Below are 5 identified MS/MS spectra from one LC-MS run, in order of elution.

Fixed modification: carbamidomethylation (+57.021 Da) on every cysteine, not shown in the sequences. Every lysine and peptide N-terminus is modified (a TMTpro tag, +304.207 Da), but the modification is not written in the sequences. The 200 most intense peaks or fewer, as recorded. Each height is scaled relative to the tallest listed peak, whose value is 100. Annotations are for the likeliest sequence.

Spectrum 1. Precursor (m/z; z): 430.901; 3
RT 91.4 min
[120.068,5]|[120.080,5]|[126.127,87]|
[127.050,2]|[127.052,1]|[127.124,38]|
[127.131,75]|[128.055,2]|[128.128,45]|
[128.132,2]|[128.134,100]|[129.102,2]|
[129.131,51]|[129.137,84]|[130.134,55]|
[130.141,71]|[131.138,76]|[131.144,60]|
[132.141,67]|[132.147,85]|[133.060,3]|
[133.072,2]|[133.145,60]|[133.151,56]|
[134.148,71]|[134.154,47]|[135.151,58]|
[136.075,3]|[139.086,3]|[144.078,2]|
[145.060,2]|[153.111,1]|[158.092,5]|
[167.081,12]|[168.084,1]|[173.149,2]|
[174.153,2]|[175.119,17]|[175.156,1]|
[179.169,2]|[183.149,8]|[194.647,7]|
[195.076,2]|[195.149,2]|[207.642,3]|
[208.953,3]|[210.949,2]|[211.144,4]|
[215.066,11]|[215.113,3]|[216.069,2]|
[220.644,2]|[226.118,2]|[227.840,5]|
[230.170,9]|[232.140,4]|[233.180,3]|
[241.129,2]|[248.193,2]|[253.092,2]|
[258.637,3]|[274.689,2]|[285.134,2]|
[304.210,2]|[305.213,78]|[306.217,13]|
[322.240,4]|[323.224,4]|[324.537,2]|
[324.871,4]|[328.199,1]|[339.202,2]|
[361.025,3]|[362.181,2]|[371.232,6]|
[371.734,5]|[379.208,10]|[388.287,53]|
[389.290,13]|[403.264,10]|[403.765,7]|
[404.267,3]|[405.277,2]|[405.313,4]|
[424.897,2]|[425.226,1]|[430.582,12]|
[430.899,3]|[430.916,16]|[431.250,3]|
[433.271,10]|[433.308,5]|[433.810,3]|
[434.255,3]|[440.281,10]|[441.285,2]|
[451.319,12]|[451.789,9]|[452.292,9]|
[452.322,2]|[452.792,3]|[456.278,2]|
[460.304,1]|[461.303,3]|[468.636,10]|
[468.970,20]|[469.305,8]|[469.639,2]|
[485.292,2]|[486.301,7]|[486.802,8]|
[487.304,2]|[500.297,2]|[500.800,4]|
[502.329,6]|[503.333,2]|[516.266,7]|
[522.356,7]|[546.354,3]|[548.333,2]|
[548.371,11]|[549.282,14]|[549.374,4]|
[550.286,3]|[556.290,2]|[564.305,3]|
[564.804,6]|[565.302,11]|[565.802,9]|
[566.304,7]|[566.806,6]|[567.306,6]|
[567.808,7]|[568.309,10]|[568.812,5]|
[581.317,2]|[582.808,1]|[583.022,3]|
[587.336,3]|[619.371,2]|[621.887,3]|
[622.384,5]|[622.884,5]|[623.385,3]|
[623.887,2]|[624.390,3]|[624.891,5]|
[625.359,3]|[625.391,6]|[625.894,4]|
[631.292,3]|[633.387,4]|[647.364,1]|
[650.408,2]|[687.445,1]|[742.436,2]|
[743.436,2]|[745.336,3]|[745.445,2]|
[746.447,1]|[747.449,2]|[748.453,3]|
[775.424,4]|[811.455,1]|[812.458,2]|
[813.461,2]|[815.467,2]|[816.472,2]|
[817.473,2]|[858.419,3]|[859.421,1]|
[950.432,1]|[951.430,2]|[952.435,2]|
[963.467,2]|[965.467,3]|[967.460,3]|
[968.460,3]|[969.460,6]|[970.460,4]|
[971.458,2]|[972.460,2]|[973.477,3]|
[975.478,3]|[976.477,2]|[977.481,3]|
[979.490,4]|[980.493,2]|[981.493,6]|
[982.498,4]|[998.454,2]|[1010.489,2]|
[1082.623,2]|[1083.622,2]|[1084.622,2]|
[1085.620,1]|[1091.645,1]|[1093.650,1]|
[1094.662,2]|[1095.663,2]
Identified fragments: y1 +R (175.12) | y2 +G (232.14) | y3 +F (379.21) | y4 +H (516.27) | y4²⁺ (258.64) | y5 +N[Deamidated] (631.29) | y6 +N (745.34) | y7 +L (858.42) | b1 +Q (433.27) | b2 +L (546.35) | b4 +NN[Deamidated] (775.42) | y1-NH3 (158.09) | y2-NH3 (215.11) | y3-NH3 (362.18) | a1 (405.28) | precursor-H2O³⁺ (424.90) | precursor-NH3³⁺ (425.23) | precursor³⁺ (430.90) | Imm-F (120.08) | intact tag (305.21) | tag reporter (126.13) | tag reporter (127.12) | tag reporter (127.13) | tag reporter (128.13) | tag reporter (128.13) | tag reporter (128.13) | tag reporter (129.13) | tag reporter (129.14) | tag reporter (130.13) | tag reporter (130.14) | tag reporter (131.14) | tag reporter (131.14) | tag reporter (132.14) | tag reporter (132.15) | tag reporter (133.15) | tag reporter (133.15) | tag reporter (134.15) | tag reporter (134.15) | tag reporter (135.15) | intact tag 13C (306.22) | y7 13C (859.42)
Top candidate: QLNN[Deamidated]HFGR
Probability: 85%
Modifications: deamidation on N4; Chemical formula: C50[13C]7H88N16[15N]2O16; Bonds covered: 7 of 7

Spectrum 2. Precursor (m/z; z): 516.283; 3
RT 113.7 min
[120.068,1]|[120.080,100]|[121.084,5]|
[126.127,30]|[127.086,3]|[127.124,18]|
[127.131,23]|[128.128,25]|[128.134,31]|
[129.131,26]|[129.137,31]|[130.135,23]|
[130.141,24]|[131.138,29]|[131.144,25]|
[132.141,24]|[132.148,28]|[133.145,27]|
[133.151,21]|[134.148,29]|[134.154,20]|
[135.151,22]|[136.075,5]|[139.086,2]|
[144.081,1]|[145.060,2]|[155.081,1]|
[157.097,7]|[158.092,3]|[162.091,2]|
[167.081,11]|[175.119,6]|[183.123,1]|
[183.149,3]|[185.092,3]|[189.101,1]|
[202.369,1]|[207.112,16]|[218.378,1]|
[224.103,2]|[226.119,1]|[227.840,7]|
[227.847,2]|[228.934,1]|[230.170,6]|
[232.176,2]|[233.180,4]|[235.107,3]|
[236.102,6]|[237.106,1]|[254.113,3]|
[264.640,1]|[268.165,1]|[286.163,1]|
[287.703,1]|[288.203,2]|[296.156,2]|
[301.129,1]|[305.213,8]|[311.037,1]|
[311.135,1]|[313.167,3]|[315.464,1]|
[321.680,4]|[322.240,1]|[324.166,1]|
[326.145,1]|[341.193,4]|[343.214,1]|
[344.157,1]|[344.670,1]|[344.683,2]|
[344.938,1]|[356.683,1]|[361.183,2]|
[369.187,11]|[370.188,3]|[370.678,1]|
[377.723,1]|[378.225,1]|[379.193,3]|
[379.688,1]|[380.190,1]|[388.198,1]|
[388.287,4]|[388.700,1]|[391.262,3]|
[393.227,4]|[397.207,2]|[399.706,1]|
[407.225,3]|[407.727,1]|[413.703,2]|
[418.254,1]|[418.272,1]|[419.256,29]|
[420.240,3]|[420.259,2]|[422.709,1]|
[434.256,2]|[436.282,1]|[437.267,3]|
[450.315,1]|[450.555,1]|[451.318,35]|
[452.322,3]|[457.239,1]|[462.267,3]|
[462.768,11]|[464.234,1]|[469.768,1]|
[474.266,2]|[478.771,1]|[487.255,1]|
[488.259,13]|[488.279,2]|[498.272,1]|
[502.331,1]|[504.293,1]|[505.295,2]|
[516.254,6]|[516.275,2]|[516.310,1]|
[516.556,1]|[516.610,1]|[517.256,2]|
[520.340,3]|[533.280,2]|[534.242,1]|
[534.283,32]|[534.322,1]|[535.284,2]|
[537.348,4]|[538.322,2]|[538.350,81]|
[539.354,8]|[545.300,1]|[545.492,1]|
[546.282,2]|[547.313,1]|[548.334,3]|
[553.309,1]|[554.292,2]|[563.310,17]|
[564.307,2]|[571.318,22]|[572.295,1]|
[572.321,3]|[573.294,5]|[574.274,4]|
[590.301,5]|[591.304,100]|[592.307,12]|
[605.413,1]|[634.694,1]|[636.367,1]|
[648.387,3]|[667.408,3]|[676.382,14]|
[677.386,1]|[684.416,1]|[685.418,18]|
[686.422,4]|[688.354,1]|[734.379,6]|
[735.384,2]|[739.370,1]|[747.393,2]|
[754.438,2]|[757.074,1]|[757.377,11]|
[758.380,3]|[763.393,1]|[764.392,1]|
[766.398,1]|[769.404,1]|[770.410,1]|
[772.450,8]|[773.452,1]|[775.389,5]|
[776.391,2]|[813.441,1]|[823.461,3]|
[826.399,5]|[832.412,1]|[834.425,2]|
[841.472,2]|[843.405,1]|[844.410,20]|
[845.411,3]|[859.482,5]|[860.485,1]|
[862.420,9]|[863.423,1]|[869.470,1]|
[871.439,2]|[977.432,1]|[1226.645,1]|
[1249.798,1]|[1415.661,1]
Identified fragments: y1 +K (451.32) | y2 +S (538.35) | y3 +F (685.42) | y3²⁺ (343.21) | y4 +S (772.45) | y5 +S (859.48) | y6²⁺ +P (478.77) | b1 +N (419.26) | b2 +N[Deamidated] (534.28) | b3 +G (591.30) | b4 +P (688.35) | b5 +S (775.39) | b6 +S (862.42) | y2-H2O (520.34) | y3-H2O (667.41) | y4-H2O (754.44) | y4-H2O²⁺ (377.72) | y5-H2O (841.47) | y6-H2O²⁺ (469.77) | y7-H2O²⁺ (498.27) | b3-H2O (573.29) | b3-NH3 (574.27) | b5-H2O (757.38) | b6-H2O (844.41) | a1 (391.26) | a3 (563.31) | a5 (747.39) | a6 (834.43) | internal GP-CO (127.09) | internal GP (155.08) | internal PS-CO (157.10) | internal PS-H2O (167.08) | internal PS (185.09) | internal SF-CO (207.11) | internal SF (235.11) | Imm-F (120.08) | intact tag (305.21) | tag reporter (126.13) | tag reporter (127.12) | tag reporter (127.13) | tag reporter (128.13) | tag reporter (128.13) | tag reporter (129.13) | tag reporter (129.14) | tag reporter (130.14) | tag reporter (130.14) | tag reporter (131.14) | tag reporter (131.14) | tag reporter (132.14) | tag reporter (132.15) | tag reporter (133.15) | tag reporter (133.15) | tag reporter (134.15) | tag reporter (134.15) | tag reporter (135.15) | Imm-F 13C (121.08) | y4-H2O²⁺ 13C (378.23) | b1 13C (420.26) | y1 13C (452.32) | b2 13C (535.28) | y2 13C (539.35) | b3 13C (592.31) | y3 13C (686.42) | b5-H2O 13C (758.38) | y4 13C (773.45) | b5 13C (776.39) | b6-H2O 13C (845.41) | y5 13C (860.49) | b6 13C (863.42)
Top candidate: NN[Deamidated]GPSSFSK
Probability: 95%
Could also be: N[Deamidated]NGPSSFSK (confidence 5%)
The fragments leave the site open.
Modifications: deamidation on N2; Chemical formula: C55[13C]14H109N13[15N]4O22; Bonds covered: 8 of 8

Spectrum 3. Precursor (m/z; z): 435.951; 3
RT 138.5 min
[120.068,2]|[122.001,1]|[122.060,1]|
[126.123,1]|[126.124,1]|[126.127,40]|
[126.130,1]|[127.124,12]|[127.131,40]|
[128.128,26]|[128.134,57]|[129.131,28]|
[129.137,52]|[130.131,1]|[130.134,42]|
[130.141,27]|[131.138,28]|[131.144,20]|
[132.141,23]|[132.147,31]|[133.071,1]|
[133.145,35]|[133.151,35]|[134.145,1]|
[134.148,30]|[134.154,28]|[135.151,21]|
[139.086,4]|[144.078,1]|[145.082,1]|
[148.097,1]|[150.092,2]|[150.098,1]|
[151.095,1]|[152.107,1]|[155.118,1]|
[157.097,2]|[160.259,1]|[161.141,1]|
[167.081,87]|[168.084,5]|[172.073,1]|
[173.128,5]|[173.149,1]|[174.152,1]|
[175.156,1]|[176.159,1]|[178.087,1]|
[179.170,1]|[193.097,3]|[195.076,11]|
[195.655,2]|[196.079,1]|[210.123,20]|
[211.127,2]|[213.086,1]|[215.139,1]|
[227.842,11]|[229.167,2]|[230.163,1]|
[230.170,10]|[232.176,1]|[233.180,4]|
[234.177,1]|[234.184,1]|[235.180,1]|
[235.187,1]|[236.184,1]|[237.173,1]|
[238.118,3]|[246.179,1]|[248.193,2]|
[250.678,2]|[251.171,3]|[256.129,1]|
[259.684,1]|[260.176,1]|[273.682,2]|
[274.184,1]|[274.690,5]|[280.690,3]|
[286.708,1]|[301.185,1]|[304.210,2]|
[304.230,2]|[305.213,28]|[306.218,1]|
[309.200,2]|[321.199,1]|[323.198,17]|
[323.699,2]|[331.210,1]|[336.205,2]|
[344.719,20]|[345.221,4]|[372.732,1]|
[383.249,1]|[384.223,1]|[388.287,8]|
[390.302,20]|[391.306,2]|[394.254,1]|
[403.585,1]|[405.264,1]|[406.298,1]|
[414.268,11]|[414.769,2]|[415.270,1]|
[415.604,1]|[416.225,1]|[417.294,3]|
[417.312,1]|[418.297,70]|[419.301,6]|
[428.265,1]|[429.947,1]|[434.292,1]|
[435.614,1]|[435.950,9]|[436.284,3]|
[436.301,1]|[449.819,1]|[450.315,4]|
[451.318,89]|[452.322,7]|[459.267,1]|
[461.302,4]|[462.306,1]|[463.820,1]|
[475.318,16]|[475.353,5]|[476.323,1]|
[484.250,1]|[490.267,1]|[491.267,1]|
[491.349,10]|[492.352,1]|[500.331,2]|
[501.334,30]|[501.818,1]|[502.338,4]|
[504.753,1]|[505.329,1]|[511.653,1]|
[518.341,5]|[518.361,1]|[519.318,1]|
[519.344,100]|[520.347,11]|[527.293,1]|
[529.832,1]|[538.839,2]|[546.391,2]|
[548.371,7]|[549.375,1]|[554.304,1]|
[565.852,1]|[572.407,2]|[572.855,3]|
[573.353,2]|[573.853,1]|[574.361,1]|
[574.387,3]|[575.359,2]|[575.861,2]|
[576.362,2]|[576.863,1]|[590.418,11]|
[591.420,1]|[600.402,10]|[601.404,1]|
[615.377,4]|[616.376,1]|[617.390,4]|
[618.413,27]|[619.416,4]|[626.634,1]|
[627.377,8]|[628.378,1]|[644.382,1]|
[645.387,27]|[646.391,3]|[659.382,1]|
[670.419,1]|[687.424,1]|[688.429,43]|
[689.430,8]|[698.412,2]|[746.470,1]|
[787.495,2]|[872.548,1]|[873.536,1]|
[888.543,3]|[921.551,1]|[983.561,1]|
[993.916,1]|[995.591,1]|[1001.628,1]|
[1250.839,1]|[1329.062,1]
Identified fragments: y1 +K (451.32) | y2 +P (548.37) | y2²⁺ (274.69) | y3 +S[Dehydrated] (617.39) | y3²⁺ (309.20) | y4 +A (688.43) | y4²⁺ (344.72) | y5 +V (787.50) | y5²⁺ (394.25) | y6 +T (888.54) | b1 +L (418.30) | b2 +T (519.34) | b3 +V (618.41) | y1-NH3 (434.29) | y4-H2O (670.42) | y4-NH3²⁺ (336.21) | b2-H2O (501.33) | b3-H2O (600.40) | a1 (390.30) | a2 (491.35) | a3 (590.42) | precursor-H2O³⁺ (429.95) | precursor³⁺ (435.95) | internal S[Dehydrated]P-CO (139.09) | internal S[Dehydrated]P (167.08) | internal AS[Dehydrated]P (238.12) | intact tag (305.21) | tag reporter (126.12) | tag reporter (126.12) | tag reporter (126.13) | tag reporter (126.13) | tag reporter (127.12) | tag reporter (127.13) | tag reporter (128.13) | tag reporter (128.13) | tag reporter (129.13) | tag reporter (129.14) | tag reporter (130.13) | tag reporter (130.13) | tag reporter (130.14) | tag reporter (131.14) | tag reporter (131.14) | tag reporter (132.14) | tag reporter (132.15) | tag reporter (133.15) | tag reporter (133.15) | tag reporter (134.15) | tag reporter (134.15) | tag reporter (134.15) | tag reporter (135.15) | internal S[Dehydrated]P 13C (168.08) | intact tag 13C (306.22) | y4²⁺ 13C (345.22) | a1 13C (391.31) | b1 13C (419.30) | precursor³⁺ 13C (436.28) | y1 13C (452.32) | a2 13C (492.35) | b2-H2O 13C (502.34) | b2 13C (520.35) | y2 13C (549.38) | a3 13C (591.42) | b3-H2O 13C (601.40) | b3 13C (619.42) | y4 13C (689.43)
Top candidate: LTVAS[Dehydrated]PK
Probability: 90%
Modifications: dehydration on S5; Chemical formula: C48[13C]14H106N10[15N]4O15; Bonds covered: 6 of 6

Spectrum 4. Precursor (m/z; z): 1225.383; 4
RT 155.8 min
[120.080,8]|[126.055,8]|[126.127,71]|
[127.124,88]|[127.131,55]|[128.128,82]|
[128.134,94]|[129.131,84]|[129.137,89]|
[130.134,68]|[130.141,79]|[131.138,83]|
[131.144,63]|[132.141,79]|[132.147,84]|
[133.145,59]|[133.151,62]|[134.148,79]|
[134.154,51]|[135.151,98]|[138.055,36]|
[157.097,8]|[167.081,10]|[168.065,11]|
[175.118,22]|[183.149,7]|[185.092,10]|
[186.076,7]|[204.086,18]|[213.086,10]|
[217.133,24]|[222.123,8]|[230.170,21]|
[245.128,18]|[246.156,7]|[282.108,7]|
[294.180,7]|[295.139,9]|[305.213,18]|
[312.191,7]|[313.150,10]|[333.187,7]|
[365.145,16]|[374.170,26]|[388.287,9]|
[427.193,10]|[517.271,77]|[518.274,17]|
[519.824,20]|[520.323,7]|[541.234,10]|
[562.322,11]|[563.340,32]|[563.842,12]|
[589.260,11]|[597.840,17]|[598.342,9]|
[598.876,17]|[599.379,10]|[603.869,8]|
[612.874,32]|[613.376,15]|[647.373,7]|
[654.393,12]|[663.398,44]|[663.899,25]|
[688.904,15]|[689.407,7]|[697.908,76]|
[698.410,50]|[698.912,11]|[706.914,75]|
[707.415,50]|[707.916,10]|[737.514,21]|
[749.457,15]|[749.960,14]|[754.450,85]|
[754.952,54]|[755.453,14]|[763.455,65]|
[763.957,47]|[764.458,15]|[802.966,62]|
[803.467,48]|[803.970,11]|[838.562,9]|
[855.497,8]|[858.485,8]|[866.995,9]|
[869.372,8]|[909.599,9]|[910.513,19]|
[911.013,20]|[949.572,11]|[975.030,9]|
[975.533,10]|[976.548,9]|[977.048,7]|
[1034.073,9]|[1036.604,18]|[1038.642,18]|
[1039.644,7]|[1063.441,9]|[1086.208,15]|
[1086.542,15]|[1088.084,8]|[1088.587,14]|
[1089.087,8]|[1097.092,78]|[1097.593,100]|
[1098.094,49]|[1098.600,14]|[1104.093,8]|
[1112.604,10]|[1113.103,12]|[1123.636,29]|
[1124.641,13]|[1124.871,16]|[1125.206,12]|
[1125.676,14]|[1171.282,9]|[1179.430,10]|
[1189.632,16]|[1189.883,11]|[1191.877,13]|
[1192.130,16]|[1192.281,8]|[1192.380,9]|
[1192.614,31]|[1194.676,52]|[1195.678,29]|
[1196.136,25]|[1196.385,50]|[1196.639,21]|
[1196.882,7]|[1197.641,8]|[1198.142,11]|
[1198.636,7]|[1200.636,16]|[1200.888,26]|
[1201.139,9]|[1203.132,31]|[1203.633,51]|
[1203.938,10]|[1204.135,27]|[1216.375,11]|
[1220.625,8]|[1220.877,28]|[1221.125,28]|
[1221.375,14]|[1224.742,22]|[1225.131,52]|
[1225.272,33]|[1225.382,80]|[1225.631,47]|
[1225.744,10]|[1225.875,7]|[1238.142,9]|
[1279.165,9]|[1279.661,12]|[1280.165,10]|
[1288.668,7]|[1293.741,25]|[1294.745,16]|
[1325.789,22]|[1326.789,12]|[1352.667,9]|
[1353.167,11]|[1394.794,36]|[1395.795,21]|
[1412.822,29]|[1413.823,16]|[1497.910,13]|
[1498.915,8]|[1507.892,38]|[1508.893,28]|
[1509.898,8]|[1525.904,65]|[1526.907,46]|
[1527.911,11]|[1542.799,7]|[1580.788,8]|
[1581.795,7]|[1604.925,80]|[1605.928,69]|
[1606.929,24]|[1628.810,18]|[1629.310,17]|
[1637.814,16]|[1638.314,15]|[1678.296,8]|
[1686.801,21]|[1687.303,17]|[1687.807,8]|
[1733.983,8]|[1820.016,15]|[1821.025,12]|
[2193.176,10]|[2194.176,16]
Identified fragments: y1 +R (175.12) | y2 +A (246.16) | y3 +S (333.19) | y5 +PS (517.27) | y6 +K (949.57) | y7 +S (1036.60) | y8 +S (1123.64) | y8²⁺ (562.32) | y9 +A (1194.68) | y9²⁺ (597.84) | y10 +V (1293.74) | y10²⁺ (647.37) | y11 +T (1394.79) | y13 +PL (1604.93) | y13²⁺ (802.97) | y14²⁺ +Q (867.00) | y15 +S (1820.02) | y15²⁺ (910.51) | y16²⁺ +E (975.03) | y18 +PF (2193.18) | y18²⁺ (1097.09) | y20²⁺ +PD (1203.13) | b1 +K (737.51) | b2 +T (838.56) | b3 +A (909.60) | b4 +E (1038.64) | b4²⁺ (519.82) | b5 +S (1125.68) | b5²⁺ (563.34) | b6²⁺ +V (612.87) | b7 +T (1325.79) | b7²⁺ (663.40) | b8 +S (1412.82) | b8²⁺ (706.91) | b9 +L (1525.90) | b9²⁺ (763.46) | b11²⁺ +PS (855.50) | b16²⁺ (1112.60) | b20²⁺ (1352.67) | y14-NH3²⁺ (858.49) | y18-H2O²⁺ (1088.08) | y18-NH3²⁺ (1088.59) | b6-H2O²⁺ (603.87) | b7-H2O²⁺ (654.39) | b16-NH3²⁺ (1104.09) | b26-NH3²⁺ (1686.80) | a9 (1497.91) | precursor-NH3⁴⁺ (1220.63) | internal PS-CO (157.10) | internal PS-H2O (167.08) | internal PS (185.09) | internal PD (213.09) | internal PF-CO (217.13) | internal PF (245.13) | internal PLT-H2O (294.18) | internal PSQ-H2O (295.14) | internal PLT (312.19) | internal PSQ (313.15) | internal PFE (374.17) | internal PSQN (427.19) | internal PSQNN (541.23) | internal PFESQ (589.26) | Imm-F (120.08) | intact tag (305.21) | tag reporter (126.13) | tag reporter (127.12) | tag reporter (127.13) | tag reporter (128.13) | tag reporter (128.13) | tag reporter (129.13) | tag reporter (129.14) | tag reporter (130.13) | tag reporter (130.14) | tag reporter (131.14) | tag reporter (131.14) | tag reporter (132.14) | tag reporter (132.15) | tag reporter (133.15) | tag reporter (133.15) | tag reporter (134.15) | tag reporter (134.15) | tag reporter (135.15) | y5 13C (518.27) | b4²⁺ 13C (520.32) | b5²⁺ 13C (563.84) | y9²⁺ 13C (598.34) | b6²⁺ 13C (613.38) | b7²⁺ 13C (663.90) | b8²⁺ 13C (707.42) | b8²⁺ 13C2 (707.92) | b9²⁺ 13C (763.96) | b9²⁺ 13C2 (764.46) | y13²⁺ 13C (803.47) | y13²⁺ 13C2 (803.97) | y15²⁺ 13C (911.01) | y16²⁺ 13C (975.53) | b4 13C (1039.64) | y18-NH3²⁺ 13C (1089.09) | y18²⁺ 13C (1097.59) | y18²⁺ 13C2 (1098.09) | y18²⁺ 13C3 (1098.60) | b16²⁺ 13C (1113.10) | y8 13C (1124.64) | y9 13C (1195.68) | y20²⁺ 13C (1203.63) | y20²⁺ 13C2 (1204.14) | precursor-NH3⁴⁺ 13C (1220.88) | precursor-NH3⁴⁺ 13C2 (1221.13) | precursor-NH3⁴⁺ 13C3 (1221.38) | y10 13C (1294.75) | b7 13C (1326.79) | b20²⁺ 13C (1353.17) | y11 13C (1395.80) | b8 13C (1413.82) | a9 13C (1498.92) | b9 13C (1526.91) | b9 13C2 (1527.91) | y13 13C (1605.93) | y13 13C2 (1606.93) | b26-NH3²⁺ 13C (1687.30) | b26-NH3²⁺ 13C2 (1687.81) | y15 13C (1821.03) | y18 13C (2194.18)
Top candidate: KTAESVTSLPSQNNGTTS[Phospho]PDPFESQPLTVASSKPSSAR with an M+2 precursor
Probability: 85%
Could also be: KTAESVTSLPSQNNGTT[Phospho]SPDPFESQPLTVASSKPSSAR with an M+2 precursor (confidence 5%)
The fragments leave the site open.
Modifications: phosphorylation on S18; Chemical formula: C188[13C]21H343N50[15N]6O75P; Bonds covered: 27 of 37

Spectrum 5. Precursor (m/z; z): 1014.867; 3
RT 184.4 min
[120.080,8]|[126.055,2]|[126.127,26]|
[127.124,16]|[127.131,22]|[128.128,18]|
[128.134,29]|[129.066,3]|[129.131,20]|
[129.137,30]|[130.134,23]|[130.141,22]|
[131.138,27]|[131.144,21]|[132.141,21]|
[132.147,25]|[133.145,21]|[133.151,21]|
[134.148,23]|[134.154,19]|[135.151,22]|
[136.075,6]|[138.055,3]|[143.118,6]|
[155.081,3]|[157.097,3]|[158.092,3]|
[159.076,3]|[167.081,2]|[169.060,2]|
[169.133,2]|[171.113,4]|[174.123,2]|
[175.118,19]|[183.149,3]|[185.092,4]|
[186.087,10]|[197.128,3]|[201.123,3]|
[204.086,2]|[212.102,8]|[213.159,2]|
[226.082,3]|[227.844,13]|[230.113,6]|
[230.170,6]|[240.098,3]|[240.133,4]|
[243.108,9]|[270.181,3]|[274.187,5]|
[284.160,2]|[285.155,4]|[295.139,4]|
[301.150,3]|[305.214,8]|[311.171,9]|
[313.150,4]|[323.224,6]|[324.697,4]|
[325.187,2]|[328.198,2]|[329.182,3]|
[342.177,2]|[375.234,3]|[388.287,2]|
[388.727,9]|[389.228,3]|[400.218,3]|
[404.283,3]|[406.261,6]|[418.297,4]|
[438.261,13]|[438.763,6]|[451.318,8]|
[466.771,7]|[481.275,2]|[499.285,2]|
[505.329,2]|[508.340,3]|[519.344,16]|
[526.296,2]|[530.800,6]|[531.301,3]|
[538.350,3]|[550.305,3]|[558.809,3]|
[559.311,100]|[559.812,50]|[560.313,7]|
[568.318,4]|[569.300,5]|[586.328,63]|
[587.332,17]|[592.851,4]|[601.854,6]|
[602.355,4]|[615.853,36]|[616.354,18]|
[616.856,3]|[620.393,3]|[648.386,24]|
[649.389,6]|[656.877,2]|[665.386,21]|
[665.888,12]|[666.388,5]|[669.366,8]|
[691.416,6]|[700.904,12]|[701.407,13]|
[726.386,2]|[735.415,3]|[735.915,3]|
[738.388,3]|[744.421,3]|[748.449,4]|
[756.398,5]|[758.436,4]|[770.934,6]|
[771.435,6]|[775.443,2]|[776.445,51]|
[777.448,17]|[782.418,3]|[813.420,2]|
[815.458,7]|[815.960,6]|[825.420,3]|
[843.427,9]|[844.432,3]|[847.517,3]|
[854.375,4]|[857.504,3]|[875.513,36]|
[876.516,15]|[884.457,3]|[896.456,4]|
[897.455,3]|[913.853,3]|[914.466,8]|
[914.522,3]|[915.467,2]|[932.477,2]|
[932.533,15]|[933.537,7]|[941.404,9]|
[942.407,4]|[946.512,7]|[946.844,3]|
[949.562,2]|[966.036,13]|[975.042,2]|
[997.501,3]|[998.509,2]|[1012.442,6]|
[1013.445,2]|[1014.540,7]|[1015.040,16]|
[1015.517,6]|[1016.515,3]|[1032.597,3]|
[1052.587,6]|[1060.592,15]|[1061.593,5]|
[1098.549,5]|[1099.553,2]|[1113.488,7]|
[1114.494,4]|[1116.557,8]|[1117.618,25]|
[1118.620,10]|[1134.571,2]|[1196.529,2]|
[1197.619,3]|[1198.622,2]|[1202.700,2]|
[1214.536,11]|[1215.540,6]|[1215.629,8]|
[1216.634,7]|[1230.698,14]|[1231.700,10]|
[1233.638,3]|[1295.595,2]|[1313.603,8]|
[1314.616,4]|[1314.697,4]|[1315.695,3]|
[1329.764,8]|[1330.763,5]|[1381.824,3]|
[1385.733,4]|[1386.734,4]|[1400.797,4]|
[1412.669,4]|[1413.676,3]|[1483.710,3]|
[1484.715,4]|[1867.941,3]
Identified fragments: y1 +R (175.12) | y2 +V (274.19) | y3 +T (375.23) | y5 +PN (586.33) | y7 +ST[Phospho] (854.38) | y8 +S (941.40) | y9 +A (1012.44) | y10 +T (1113.49) | y11 +T (1214.54) | y12 +V (1313.60) | y13 +V (1412.67) | y14 +A (1483.71) | b1 +T (406.26) | b2 +L (519.34) | b3 +E (648.39) | b4 +Q (776.45) | b5 +V (875.51) | b6 +G (932.53) | b7 +Q (1060.59) | b8 +G (1117.62) | b9 +I (1230.70) | b10 +V (1329.76) | b11 +A (1400.80) | y1-NH3 (158.09) | y5-H2O (568.32) | y5-NH3 (569.30) | y5-NH3²⁺ (285.16) | y6-H3PO4 (669.37) | y7-H3PO4 (756.40) | y8-H3PO4 (843.43) | y9-H3PO4 (914.47) | y11-H3PO4 (1116.56) | y11-H2O (1196.53) | y12-H3PO4 (1215.63) | y12-H2O (1295.60) | y13-H3PO4 (1314.70) | y14-H3PO4 (1385.73) | b4-H2O (758.44) | b5-H2O (857.50) | b6-H2O (914.52) | a3 (620.39) | a4 (748.45) | a5 (847.52) | a7 (1032.60) | a9 (1202.70) | internal GI-CO (143.12) | internal VG (157.10) | internal AS (159.08) | internal GI (171.11) | internal GQ (186.09) | internal VT (201.12) | internal PN (212.10) | internal IV (213.16) | internal ASA (230.11) | internal GQG (243.11) | internal GIV (270.18) | internal PNT-H2O (295.14) | internal ASAA (301.15) | internal PNT (313.15) | internal VASA (329.18) | internal VGQG (342.18) | intact tag (305.21) | tag reporter (126.13) | tag reporter (127.12) | tag reporter (127.13) | tag reporter (128.13) | tag reporter (128.13) | tag reporter (129.13) | tag reporter (129.14) | tag reporter (130.13) | tag reporter (130.14) | tag reporter (131.14) | tag reporter (131.14) | tag reporter (132.14) | tag reporter (132.15) | tag reporter (133.15) | tag reporter (133.15) | tag reporter (134.15) | tag reporter (134.15) | tag reporter (135.15) | y5 13C (587.33) | b3 13C (649.39) | b4 13C (777.45) | y8-H3PO4 13C (844.43) | b5 13C (876.52) | y9-H3PO4 13C (915.47) | b6 13C (933.54) | y8 13C (942.41) | y9 13C (1013.45) | b7 13C (1061.59) | y10 13C (1114.49) | b8 13C (1118.62) | y11 13C (1215.54) | y12-H3PO4 13C (1216.63) | b9 13C (1231.70) | y12 13C (1314.62) | y13-H3PO4 13C (1315.70) | b10 13C (1330.76) | y14-H3PO4 13C (1386.73) | y13 13C (1413.68) | y14 13C (1484.72)
Top candidate: TLEQVGQGIVASAAVVTTASST[Phospho]PNTVR with an M+1 precursor
Probability: 95%
Modifications: phosphorylation on T22; Chemical formula: C120[13C]7H219N34[15N]2O47P; Bonds covered: 23 of 26

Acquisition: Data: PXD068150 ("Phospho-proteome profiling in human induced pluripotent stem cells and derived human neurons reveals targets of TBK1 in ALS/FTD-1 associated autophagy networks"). Source species: Homo sapiens. Experimental condition: method: TMTpro 18-plex, Orbitrap HCD MS2. Digestion protease: trypsin. Fragmentation type: HCD.